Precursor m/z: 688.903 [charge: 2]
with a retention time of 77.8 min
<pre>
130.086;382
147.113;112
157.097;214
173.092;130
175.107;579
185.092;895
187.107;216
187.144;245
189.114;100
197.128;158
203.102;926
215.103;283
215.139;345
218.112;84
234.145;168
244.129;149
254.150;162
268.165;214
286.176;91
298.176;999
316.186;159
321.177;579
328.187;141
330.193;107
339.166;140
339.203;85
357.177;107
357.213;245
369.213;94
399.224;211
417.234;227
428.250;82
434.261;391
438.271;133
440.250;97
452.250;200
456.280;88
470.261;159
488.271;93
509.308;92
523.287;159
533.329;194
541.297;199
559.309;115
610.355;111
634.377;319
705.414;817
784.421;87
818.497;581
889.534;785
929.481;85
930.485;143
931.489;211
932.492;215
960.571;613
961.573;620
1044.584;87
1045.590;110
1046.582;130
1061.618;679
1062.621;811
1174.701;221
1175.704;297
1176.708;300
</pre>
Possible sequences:
#1 TTLTAAIATVLSSK, 99%
Elemental formula: C60H109N15O21; Calculated mass: 1375.7922 Da; Explained intensity: 80%; Backbone bonds with an ion: 12 of 13; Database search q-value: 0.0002; Observed mass: 1375.791 Da
Marked peaks:
<pre>
130.086;382 y1-NH3+
147.113;112 y1+
157.097;214 ?
173.092;130 int. TA
175.107;579 a2+
185.092;895 b2-H2O+
187.107;216 ?
187.144;245 int. TL-CO
189.114;100 ?
197.128;158 int. TL-H2O
203.102;926 b2+
215.103;283 ?
215.139;345 int. TL
218.112;84 ?
234.145;168 y2+
244.129;149 int. TAA
254.150;162 ?
268.165;214 int. LTA-H2O
286.176;91 int. LTA
298.176;999 b3-H2O+
316.186;159 b3+
321.177;579 y3+
328.187;141 ?
330.193;107 ?
339.166;140 ?
339.203;85 ?
357.177;107 ?
357.213;245 int. LTAA
369.213;94 ?
399.224;211 b4-H2O+
417.234;227 b4+
428.250;82 ?
434.261;391 y4+
438.271;133 ?
440.250;97 ?
452.250;200 ?
456.280;88 ?
470.261;159 b5-H2O+
488.271;93 b5+
509.308;92 ?
523.287;159 ?
533.329;194 y5+
541.297;199 b6-H2O+
559.309;115 b6+
610.355;111 ?
634.377;319 y6+
705.414;817 y7+
784.421;87 ?
818.497;581 y8+
889.534;785 y9+
929.481;85 ?
930.485;143 ?
931.489;211 ?
932.492;215 ?
960.571;613 y10+
961.573;620 y10+ 13C
1044.584;87 y11-NH3+
1045.590;110 y11-NH3+ 13C
1046.582;130 ?
1061.618;679 y11+
1062.621;811 y11+ 13C
1174.701;221 y12+
1175.704;297 y12+ 13C
1176.708;300 y12+ 13C2
</pre>

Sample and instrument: The proteins underwent trypsin digestion. Fragmentation was carried out by HCD, with Orbitrap Fusion as the instrument.